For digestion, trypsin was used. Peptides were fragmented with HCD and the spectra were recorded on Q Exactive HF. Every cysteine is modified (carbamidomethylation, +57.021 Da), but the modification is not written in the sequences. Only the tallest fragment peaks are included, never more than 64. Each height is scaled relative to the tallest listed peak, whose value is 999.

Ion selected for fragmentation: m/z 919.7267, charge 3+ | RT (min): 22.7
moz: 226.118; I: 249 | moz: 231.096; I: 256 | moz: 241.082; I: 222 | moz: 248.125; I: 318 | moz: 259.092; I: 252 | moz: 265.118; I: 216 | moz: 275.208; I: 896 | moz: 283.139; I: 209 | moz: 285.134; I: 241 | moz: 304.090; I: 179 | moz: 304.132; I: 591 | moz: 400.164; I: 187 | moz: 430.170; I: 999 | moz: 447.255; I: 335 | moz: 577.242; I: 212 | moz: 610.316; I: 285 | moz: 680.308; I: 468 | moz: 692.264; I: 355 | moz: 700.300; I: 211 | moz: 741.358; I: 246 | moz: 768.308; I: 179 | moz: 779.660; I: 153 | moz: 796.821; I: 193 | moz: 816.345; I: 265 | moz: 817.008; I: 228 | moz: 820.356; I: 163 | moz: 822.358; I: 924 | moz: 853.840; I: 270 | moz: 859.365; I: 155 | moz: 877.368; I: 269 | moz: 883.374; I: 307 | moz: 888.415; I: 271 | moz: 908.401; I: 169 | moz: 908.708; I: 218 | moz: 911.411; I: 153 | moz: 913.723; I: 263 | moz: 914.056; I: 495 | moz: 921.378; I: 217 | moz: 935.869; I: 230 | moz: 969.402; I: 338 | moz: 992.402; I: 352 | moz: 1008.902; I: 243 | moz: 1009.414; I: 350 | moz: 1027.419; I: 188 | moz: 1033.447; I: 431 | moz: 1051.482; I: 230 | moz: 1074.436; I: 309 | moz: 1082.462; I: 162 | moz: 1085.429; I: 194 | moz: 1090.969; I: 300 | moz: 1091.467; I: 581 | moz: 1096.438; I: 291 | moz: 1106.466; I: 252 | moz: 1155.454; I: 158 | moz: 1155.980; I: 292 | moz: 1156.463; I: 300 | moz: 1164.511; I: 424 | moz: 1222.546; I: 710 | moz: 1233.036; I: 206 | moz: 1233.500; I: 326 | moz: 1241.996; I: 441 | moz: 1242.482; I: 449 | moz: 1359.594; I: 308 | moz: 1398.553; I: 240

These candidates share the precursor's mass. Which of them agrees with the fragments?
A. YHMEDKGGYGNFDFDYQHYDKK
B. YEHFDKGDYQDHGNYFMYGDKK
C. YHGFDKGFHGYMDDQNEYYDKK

YEHFDKGDYQDHGNYFMYGDKK, option B. How many b and y ions match? 3 for A, 30 for B and 2 for C.

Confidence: very high
Assigned peaks: 265.118 is a2; 275.208 is y2; 285.134 is int HF; 430.170 is b3; 447.255 is y4; 577.242 is b4; 610.316 is y5; 680.308 is y11(2+); 692.264 is b5; 741.358 is y6; 768.308 is b12(2+); 796.821 is b13(2+); 820.356 is b6; 822.358 is y20(3+); 853.840 is b14(2+); 859.365 is b7-H2O; 877.368 is b7; 883.374 is y14(2+); 888.415 is y7; 913.723 is precursor-H2O(3+); 914.056 is precursor-NH3(3+); 969.402 is y16(2+); 992.402 is b8; 1008.902 is b16(2+); 1033.447 is y17(2+); 1051.482 is y8; 1074.436 is b17(2+); 1082.462 is y18-NH3(2+); 1090.969 is y18(2+); 1091.467 is y18(2+) 13C; 1155.454 is b9; 1155.980 is b18(2+); 1164.511 is y19(2+); 1222.546 is y10; 1233.036 is y20(2+); 1241.996 is b20(2+); 1359.594 is y11; 1398.553 is b11